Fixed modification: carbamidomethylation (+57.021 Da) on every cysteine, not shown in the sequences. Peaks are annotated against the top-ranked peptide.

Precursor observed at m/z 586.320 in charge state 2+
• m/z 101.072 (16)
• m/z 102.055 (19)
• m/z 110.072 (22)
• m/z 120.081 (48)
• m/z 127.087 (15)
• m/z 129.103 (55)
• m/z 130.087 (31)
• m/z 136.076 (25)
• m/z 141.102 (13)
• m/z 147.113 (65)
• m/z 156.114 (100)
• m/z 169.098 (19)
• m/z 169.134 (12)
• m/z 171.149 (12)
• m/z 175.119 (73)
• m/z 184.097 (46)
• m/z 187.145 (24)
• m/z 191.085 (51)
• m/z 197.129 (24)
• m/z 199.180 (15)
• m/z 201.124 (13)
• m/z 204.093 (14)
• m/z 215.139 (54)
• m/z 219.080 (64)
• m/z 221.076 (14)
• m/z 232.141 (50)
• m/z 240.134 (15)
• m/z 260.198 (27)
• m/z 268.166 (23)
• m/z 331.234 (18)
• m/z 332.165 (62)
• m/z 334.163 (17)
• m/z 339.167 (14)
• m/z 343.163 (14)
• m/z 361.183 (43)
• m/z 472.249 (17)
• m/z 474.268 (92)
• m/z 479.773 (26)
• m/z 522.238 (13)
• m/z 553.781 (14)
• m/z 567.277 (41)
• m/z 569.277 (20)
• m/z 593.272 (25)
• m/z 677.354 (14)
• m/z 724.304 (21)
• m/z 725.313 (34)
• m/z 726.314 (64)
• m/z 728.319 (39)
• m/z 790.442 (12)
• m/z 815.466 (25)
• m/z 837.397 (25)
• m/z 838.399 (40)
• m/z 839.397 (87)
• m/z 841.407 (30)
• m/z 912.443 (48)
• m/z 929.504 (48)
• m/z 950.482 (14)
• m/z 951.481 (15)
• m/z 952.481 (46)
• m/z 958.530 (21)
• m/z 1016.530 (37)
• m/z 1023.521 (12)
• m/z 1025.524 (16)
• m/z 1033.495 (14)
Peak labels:
147.113,y(1)
260.198,y(2)
331.234,y(3)
815.466,y(7)
728.319,b(6)
841.407,b(7)
912.443,b(8)
1025.524,b(9)
129.103,y(1)-H2O
130.087,y(1)-NH3
339.167,b(3)-H2O
101.072,a(1)
102.055,imm E
Best hit: QDIENQLAIK
Match confidence: 98%
Matched intensity: 20%
Cleavages seen: 5 of 9
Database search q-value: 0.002
Specificity: one end was not made by the enzyme

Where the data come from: Sampled organism(s): Homo sapiens. Conditions of this sample: run type: pooled QC; method: Q Exactive HF-X, label-free data-dependent acquisition, unfractionated. Digestion: trypsin. Method used for fragmentation: HCD.